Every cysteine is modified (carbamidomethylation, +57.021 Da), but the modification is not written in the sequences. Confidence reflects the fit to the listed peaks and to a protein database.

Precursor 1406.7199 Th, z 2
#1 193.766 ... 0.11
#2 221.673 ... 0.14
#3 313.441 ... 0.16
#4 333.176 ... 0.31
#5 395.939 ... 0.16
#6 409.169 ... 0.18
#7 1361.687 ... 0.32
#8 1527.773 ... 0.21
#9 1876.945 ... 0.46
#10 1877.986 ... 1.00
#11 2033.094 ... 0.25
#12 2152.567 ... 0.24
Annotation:
| m/z | ion |
|---|---|
| 333.18 | y3 |
| 1361.69 | y12 |
| 1876.95 | y17 |
Peptide: LVSSDFISSPFSAIVIDDQIMTIGEK - 60% / something unlisted - 40%
Observed mass: 2811.425 Da

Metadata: Experimental condition: organism: Helicobacter pylori. The digesting enzyme was trypsin.